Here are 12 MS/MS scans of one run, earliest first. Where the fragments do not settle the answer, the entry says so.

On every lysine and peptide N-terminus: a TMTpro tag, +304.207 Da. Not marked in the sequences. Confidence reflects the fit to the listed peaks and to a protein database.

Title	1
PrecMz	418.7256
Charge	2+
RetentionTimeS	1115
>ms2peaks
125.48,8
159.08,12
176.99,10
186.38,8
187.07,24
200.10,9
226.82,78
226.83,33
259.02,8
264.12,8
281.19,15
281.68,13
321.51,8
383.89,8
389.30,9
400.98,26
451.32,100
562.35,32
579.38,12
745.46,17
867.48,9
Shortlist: unidentified

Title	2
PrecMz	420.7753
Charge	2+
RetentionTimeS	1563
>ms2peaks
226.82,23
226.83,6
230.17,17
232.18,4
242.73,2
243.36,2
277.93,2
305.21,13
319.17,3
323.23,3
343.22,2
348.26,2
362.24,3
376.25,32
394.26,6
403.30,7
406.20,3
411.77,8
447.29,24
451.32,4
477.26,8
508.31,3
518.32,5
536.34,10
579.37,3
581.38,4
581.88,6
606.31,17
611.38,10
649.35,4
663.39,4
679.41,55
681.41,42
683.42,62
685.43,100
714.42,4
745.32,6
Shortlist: no peptide assigned

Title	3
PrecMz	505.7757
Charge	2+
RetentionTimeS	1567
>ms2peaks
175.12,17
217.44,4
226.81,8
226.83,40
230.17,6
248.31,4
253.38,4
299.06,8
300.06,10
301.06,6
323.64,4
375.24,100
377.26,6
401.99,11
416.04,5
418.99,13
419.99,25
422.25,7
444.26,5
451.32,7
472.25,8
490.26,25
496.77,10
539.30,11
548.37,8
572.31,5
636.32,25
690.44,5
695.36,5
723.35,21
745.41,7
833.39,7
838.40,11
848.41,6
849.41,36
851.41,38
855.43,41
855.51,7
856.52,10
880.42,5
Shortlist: no confident match

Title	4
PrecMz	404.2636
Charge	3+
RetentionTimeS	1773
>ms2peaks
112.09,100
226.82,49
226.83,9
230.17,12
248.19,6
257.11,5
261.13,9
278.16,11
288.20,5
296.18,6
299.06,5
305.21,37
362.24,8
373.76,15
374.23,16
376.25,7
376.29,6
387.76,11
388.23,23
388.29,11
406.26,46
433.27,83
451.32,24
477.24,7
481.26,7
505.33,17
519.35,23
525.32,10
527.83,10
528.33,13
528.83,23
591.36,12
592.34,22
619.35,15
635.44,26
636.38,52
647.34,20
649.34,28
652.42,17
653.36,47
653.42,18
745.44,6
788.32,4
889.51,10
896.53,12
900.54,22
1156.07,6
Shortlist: not identified

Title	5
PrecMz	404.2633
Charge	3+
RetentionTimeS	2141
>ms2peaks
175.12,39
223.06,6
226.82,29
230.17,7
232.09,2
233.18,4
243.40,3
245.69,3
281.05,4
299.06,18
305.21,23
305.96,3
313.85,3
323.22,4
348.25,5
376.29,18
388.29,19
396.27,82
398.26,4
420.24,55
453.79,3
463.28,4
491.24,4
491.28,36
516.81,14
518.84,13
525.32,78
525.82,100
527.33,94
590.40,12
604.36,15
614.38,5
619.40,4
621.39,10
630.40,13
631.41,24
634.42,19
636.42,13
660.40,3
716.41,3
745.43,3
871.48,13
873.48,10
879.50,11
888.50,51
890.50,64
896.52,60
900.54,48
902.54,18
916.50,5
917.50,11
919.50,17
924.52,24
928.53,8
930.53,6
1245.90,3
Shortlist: no confident match

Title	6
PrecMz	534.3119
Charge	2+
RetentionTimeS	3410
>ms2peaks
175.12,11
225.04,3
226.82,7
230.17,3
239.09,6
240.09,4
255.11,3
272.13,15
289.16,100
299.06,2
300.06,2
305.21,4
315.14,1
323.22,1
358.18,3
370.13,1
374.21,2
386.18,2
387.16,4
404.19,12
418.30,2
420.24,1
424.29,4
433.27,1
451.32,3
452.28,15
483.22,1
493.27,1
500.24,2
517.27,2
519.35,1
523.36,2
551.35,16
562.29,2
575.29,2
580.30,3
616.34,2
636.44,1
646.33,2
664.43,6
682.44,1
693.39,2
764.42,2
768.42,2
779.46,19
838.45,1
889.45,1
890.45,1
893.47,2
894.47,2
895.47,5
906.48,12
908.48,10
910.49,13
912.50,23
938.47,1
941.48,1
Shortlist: not identified

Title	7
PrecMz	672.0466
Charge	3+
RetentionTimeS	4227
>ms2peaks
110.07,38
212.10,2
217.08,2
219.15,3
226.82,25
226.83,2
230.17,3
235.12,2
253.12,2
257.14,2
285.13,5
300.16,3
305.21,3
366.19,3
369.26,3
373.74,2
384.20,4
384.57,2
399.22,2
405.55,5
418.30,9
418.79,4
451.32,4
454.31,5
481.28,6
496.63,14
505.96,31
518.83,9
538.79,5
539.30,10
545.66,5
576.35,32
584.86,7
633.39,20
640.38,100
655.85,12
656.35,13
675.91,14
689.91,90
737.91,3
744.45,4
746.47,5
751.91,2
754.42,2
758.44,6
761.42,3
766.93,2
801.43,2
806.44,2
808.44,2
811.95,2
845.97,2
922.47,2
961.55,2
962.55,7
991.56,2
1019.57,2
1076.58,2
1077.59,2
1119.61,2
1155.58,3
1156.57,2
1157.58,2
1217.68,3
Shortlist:
* KVAEDQVHFVSF 90%
Peak labels: y2 253.12; b1++ 369.26; b2++ 418.79; b3++ 454.31; b4++ 518.83; b5++ 576.35; b6++ 640.38; b7++ 689.91; b8++ 758.44; int HF-CO 257.14; int HF 285.13; int VAE 300.16; int VHF 384.20; immonium H 110.07; cleaved tag 305.21

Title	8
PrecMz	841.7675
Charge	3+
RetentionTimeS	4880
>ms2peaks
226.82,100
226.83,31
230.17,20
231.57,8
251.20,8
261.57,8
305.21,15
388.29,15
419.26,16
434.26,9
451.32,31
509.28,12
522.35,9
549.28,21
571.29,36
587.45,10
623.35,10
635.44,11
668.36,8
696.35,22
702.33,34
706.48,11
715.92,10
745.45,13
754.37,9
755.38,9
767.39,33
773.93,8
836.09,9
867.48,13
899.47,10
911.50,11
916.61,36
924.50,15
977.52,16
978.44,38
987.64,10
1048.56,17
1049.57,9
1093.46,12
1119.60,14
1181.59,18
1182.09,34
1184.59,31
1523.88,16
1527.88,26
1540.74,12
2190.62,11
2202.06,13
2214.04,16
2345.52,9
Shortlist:
* NGFEFVKDFEMPANNR 80%
Peak labels: y5 571.29; y6 702.33; y8 978.44; y9 1093.46; b1 419.26; b3 623.35; b5 899.47; b7++ 715.92; b10++ 911.50; precursor-NH3+++ 836.09; cleaved tag 305.21

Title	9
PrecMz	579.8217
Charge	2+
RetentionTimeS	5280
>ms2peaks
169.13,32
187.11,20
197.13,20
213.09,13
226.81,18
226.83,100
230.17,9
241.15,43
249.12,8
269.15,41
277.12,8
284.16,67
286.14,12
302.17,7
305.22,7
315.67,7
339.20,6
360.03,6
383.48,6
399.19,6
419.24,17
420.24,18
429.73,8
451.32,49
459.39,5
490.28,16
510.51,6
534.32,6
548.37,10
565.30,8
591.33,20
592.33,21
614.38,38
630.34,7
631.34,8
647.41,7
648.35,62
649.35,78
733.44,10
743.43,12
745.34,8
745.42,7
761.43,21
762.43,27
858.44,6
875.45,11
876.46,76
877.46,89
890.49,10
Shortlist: no confident match

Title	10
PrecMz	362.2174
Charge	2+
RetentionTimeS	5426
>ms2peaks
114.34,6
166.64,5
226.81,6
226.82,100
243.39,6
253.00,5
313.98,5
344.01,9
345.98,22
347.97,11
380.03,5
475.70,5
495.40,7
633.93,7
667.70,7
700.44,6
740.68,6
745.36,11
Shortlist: unknown

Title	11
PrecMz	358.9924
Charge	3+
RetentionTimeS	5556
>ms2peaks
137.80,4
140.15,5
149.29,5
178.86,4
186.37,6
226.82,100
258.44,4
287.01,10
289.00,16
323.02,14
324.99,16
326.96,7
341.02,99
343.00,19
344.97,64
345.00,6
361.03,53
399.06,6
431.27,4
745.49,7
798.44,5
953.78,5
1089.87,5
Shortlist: none found

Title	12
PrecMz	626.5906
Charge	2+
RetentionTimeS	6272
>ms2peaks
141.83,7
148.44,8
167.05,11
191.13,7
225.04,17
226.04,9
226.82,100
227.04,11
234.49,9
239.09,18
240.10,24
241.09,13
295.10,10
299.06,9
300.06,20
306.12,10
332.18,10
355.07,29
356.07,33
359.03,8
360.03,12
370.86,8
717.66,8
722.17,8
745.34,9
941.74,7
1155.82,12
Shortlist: no peptide assigned

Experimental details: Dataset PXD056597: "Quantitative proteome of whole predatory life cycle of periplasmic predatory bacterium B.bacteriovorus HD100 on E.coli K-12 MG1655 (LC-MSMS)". Taxonomy: Bdellovibrio bacteriovorus HD100. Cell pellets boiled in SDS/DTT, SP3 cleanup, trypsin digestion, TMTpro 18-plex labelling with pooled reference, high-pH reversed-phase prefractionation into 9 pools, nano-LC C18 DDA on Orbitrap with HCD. Conditions of this sample: strain: HD100 and K-12 MG1655; material: cell pellet; genotype: wild type; medium: Ca/HEPES buffer. Protease for the digest: trypsin. Recorded on Orbitrap Fusion Lumos.